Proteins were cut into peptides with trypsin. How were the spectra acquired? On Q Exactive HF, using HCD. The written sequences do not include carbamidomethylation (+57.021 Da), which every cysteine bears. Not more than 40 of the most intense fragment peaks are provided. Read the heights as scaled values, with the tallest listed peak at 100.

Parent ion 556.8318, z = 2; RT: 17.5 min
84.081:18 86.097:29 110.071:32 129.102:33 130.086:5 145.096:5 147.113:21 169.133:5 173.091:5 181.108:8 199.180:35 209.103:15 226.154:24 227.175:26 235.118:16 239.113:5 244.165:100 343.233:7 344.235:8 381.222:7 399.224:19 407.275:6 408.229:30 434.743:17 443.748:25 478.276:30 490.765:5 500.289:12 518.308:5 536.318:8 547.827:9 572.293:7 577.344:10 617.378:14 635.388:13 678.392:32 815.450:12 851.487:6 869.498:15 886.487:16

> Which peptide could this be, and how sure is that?
* LLAHTVPHPK - 0.99

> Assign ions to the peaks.
| m/z | ion |
|---|---|
| 147.113 | y1 |
| 244.165 | y2 |
| 381.222 | y3 |
| 478.276 | y4 |
| 577.344 | y5 |
| 678.392 | y6 |
| 815.450 | y7 |
| 408.229 | y7²⁺ |
| 886.487 | y8 |
| 443.748 | y8²⁺ |
| 500.289 | y9²⁺ |
| 227.175 | b2 |
| 536.318 | b5 |
| 635.388 | b6 |
| 869.498 | b8 |
| 129.102 | y1-H2O |
| 130.086 | y1-NH3 |
| 226.154 | y2-H2O |
| 399.224 | y7-H2O²⁺ |
| 434.743 | y8-H2O²⁺ |
| 518.308 | b5-H2O |
| 617.378 | b6-H2O |
| 851.487 | b8-H2O |
| 199.180 | a2 |
| 547.827 | precursor-H2O²⁺ |
| 181.108 | AH-CO internal |
| 209.103 | AH internal |
| 235.118 | PH internal |
| 239.113 | HT internal |
| 84.081 | imm K-NH3 |
| 86.097 | imm L/I |
| 110.071 | imm H |

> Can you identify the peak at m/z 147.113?
m/z 147.113: y1, the last residue (K), charge 1+.